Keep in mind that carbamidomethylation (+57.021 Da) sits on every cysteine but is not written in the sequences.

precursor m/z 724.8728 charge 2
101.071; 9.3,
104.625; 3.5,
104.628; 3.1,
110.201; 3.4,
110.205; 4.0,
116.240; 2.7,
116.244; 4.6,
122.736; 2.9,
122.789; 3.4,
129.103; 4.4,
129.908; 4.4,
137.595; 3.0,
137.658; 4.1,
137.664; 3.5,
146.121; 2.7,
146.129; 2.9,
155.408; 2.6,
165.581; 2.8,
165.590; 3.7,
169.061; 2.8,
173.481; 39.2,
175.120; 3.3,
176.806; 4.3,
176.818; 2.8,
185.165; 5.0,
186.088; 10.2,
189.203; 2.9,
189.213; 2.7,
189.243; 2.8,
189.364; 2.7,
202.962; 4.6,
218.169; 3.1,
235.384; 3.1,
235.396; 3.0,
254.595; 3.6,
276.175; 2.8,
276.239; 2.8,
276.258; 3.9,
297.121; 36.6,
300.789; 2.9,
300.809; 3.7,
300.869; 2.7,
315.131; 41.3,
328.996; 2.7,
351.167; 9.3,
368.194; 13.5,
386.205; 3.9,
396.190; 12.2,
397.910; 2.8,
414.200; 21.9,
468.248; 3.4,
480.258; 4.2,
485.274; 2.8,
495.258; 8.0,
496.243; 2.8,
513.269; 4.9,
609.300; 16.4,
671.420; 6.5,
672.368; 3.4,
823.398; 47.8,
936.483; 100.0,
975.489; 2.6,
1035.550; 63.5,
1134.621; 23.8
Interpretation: EGQVVIVDEFTGR, probability 0.99
Modified residues: none; Formula: C63H101N17O22; Calculated monoisotopic mass: 1447.7307 Da; Precursor mass error: +0.2 ppm; Explained intensity: 67%; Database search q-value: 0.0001; Protein: Protein translocase subunit SecA (secA, Q72DV4); Protein's organism: Nitratidesulfovibrio vulgaris; Precursor neutral mass: 1447.731 Da
What each peak is:
- y8, 936.483
- y9, 1035.550
- y7, 823.398
- b3, 315.131
- b3-H2O, 297.121
- y10, 1134.621
- b4, 414.200
- y5, 609.300
- b4-H2O, 396.190
- internal GQ, 186.088
- imm(Q), 101.071
- b5-H2O, 495.258
- b5, 513.269
- y4, 480.258
- a4, 386.205
- y1, 175.120
- b2-H2O, 169.061
- a5, 485.274
- b5-NH3, 496.243

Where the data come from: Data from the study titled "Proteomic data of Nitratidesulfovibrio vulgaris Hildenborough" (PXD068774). The sample under study is from Nitratidesulfovibrio vulgaris str. Hildenborough. Conditions of this sample: strain: Hildenborough DSM 644; material: whole cell pellet; treatment: no sulfamethoxazole; dose: 0 µM; medium: hydrogen, acetate, sulfate; time: day 31, late stationary phase; extract: tryptic digest of crude extract. Proteolysis: trypsin. Instrument used: Orbitrap Fusion. Fragmentation used: HCD.